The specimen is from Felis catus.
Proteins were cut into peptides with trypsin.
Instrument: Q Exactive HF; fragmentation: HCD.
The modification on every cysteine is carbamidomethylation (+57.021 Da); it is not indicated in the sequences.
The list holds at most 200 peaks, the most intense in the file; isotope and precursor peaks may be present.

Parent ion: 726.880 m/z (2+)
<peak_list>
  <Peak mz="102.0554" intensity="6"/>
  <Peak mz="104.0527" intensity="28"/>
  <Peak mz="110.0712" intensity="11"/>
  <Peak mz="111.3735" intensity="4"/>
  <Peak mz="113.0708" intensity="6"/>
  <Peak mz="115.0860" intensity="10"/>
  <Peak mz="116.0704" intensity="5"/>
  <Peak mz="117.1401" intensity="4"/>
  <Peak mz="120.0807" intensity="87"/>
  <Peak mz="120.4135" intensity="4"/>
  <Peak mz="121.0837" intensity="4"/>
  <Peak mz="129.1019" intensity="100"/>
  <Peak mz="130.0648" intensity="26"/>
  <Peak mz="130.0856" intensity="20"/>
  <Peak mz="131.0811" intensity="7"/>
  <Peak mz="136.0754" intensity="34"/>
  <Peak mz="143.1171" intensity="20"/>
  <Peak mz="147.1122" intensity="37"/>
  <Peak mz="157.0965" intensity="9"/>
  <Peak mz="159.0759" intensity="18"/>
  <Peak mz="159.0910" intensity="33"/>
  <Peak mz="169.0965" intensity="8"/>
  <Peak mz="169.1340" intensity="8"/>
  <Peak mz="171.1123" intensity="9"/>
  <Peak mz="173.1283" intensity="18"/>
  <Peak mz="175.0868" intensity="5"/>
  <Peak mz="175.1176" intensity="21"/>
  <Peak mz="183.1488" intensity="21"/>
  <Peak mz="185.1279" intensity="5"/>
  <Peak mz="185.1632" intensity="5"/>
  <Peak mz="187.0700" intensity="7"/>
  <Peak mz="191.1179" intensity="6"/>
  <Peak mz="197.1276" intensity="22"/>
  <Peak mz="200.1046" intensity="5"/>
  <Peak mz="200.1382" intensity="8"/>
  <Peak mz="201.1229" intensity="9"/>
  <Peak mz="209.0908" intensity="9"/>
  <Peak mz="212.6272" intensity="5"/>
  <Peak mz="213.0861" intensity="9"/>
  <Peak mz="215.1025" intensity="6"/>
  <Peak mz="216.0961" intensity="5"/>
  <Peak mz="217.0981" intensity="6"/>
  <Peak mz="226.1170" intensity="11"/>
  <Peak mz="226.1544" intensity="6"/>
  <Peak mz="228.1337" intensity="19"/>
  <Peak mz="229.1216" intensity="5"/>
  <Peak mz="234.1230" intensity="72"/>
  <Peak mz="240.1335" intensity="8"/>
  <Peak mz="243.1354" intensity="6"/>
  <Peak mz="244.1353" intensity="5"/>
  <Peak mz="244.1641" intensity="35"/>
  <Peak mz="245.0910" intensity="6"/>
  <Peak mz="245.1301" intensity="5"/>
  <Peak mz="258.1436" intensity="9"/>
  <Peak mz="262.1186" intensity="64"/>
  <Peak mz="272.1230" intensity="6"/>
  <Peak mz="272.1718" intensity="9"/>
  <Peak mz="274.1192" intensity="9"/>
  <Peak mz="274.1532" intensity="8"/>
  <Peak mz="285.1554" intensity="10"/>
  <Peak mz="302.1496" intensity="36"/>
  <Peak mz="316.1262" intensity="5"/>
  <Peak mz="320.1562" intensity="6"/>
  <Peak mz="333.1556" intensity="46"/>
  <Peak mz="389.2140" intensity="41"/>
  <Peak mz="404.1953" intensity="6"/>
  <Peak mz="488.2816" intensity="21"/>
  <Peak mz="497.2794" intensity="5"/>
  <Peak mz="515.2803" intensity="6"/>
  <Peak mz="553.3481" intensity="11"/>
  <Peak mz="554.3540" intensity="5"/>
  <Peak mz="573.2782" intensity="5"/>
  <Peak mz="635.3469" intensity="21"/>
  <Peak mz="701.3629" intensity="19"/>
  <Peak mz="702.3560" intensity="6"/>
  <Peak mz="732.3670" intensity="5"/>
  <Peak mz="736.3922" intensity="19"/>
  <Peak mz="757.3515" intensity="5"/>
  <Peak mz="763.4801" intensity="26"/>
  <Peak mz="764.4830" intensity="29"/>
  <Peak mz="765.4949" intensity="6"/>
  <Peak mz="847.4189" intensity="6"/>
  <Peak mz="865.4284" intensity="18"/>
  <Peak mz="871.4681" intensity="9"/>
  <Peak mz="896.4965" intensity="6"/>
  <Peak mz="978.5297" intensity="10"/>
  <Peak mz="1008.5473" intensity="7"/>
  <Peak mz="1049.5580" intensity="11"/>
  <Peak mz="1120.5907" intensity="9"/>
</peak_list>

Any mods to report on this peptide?
No modifications to list.

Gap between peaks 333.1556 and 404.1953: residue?
The gap comes to 71.0397. The residue that fits is alanine (A), residue mass 71.0371.

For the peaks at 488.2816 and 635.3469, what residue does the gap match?
Taking the difference yields 147.0653, in agreement with phenylalanine (F), residue mass 147.0684.

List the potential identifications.
NFAAALETFVGGQK (confidence 99%)

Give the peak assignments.
y1: 147.1122
y4: 389.2140
y5: 488.2816
y6: 635.3469
y7: 736.3922
y8: 865.4284
y9: 978.5297
y10: 1049.5580
y11: 1120.5907
b2: 262.1186
b3: 333.1556
b4: 404.1953
y1-H2O: 129.1019
y1-NH3: 130.0856
y2-NH3: 258.1436
y8-H2O: 847.4189
b2-NH3: 245.0910
b3-NH3: 316.1262
a2: 234.1230
Imm-E: 102.0554
Imm-F: 120.0807
Imm-F M+1: 121.0837

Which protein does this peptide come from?
SGT1 homolog, MIS12 kinetochore complex assembly cochaperone (SUGT1, A0ABI7YR46), residues 94 to 107.

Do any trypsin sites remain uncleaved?
No.

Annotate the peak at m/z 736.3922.
The ion at m/z 736.3922 is y7, corresponding to the last 7 residues (TFVGGQK), charge 1+.

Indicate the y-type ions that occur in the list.
y1, y4, y5, y6, y7, y8, y9, y10 and y11.